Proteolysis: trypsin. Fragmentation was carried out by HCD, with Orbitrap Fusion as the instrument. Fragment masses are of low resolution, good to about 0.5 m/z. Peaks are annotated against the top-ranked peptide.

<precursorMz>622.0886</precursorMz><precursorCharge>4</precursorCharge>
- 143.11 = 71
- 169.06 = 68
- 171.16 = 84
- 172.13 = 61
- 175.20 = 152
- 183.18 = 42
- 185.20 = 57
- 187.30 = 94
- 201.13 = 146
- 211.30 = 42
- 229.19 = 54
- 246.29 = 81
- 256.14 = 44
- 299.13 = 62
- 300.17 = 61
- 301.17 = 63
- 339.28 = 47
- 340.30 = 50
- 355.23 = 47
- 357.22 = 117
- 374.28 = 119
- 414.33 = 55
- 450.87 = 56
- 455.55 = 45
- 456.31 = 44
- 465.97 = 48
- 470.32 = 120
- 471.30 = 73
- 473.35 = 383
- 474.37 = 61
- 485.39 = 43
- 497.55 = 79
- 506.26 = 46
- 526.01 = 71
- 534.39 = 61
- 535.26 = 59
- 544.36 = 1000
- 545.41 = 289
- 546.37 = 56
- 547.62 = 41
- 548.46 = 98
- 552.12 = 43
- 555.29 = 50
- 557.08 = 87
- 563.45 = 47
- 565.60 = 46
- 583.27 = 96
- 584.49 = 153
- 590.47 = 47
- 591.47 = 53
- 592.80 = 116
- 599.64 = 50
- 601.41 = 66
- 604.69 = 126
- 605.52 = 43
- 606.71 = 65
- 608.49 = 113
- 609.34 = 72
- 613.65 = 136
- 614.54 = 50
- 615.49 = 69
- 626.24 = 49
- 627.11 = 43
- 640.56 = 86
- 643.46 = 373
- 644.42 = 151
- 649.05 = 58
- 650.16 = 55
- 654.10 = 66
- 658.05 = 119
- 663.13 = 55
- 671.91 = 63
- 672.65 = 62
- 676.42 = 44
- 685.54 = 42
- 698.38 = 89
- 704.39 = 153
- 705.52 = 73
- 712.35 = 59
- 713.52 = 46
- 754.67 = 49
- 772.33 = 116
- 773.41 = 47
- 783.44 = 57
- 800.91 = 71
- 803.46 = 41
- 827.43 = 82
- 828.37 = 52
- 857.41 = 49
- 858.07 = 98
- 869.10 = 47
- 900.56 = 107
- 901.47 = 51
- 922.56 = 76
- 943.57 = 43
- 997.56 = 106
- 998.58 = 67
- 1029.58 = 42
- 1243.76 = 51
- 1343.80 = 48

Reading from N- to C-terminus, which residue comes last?
The residue is arginine (R).

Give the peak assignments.
175.20 y1
246.29 y2
374.28 y3
473.35 y4
544.36 y5
643.46 y6
943.57 y9
256.14 b2
470.32 b4
584.49 b5
827.43 b7
414.33 b7^2
1029.58 b9
1243.76 b11
229.19 y2-NH3
339.28 b3-H2O
340.30 b3-NH3
698.38 b13-H2O^2
900.56 a8
357.22 b3 or y3-NH3
613.65 b11-H2O^2 or y12-NH3^2
772.33 b14^2 or y7
474.37 y4 13C
545.41 y5 13C
644.42 y6 13C
828.37 b7 13C

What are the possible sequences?
#1 RVTINKDTTTIVAEGNEVAVQAR (confident)